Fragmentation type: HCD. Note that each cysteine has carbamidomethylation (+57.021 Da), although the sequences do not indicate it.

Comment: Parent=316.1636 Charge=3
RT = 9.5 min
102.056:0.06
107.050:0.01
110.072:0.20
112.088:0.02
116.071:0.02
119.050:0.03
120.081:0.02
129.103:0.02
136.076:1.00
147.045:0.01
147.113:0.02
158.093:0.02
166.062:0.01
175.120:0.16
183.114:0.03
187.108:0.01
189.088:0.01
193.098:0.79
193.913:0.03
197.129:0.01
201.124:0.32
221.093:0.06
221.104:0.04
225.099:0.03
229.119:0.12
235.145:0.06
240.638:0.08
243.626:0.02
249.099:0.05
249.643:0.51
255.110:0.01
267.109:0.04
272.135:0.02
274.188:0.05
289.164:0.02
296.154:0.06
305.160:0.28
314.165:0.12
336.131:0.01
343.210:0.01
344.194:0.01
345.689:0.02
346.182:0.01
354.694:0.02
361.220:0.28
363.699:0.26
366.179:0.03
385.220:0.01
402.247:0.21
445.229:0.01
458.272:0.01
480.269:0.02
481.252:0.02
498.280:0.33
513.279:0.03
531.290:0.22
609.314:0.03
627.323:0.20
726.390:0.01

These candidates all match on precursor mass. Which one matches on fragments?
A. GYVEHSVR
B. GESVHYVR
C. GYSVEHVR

Answer: A
The b and y ion matches total 11 for A, 3 for B and 6 for C.

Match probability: 99%
Labelled peaks: 175.120 is y1, 274.188 is y2, 361.220 is y3, 498.280 is y4, 249.643 is y4^2+, 627.323 is y5, 314.165 is y5^2+, 726.390 is y6, 363.699 is y6^2+, 445.229 is y7^2+, 221.093 is b2, 158.093 is y1-NH3, 343.210 is y3-H2O, 344.194 is y3-NH3, 480.269 is y4-H2O, 481.252 is y4-NH3, 240.638 is y4-H2O^2+, 609.314 is y5-H2O, 305.160 is y5-H2O^2+, 354.694 is y6-H2O^2+, 193.098 is a2, 187.108 is internal-SV, 201.124 is internal-VE-CO, 225.099 is internal-HS, 229.119 is internal-VE, 249.099 is internal-EH-H2O, 267.109 is internal-EH, 366.179 is internal-VEH, 102.056 is Imm-E, 110.072 is Imm-H, 112.088 is Imm-R-NH3, 136.076 is Imm-Y